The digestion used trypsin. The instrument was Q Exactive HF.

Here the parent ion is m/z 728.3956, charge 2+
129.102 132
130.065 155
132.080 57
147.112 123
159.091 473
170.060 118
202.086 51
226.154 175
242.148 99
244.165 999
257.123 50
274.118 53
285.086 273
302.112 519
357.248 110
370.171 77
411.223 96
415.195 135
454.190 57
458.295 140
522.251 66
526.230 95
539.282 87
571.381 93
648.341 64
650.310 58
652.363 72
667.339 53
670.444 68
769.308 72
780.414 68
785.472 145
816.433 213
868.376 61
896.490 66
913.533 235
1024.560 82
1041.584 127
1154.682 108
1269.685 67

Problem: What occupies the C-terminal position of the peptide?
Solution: K, lysine.

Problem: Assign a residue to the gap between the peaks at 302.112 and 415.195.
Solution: Gap 113.083: leucine or isoleucine (L/I), residue mass 113.084.

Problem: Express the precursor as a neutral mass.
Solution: Take the m/z, subtract 1.00728, multiply what remains by 2, and you get 1454.777 Da.

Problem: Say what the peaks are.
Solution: y1 at 147.112, y2 at 244.165, y3 at 357.248, y4 at 458.295, y5 at 571.381, y6 at 670.444, y7 at 785.472, y8 at 913.533, y9 at 1041.584, y10 at 1154.682, y11 at 1269.685, b2 at 302.112, b3 at 415.195, y1-H2O at 129.102, y2-H2O at 226.154, y9-NH3 at 1024.560, b4-NH3 at 526.230, b6-NH3 at 769.308, b7-NH3 at 868.376, a2 at 274.118, int. LQ at 242.148, int. QQ at 257.123, imm(W) at 159.091

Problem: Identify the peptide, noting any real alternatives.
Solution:
1) WDLQQDVITIPK (very high, 99%)

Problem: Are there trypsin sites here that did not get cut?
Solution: Count: 0.

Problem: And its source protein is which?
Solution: Glyoxal/methylglyoxal reductase (BATR1942_14645, A0ABM5M157), residues 221 to 232.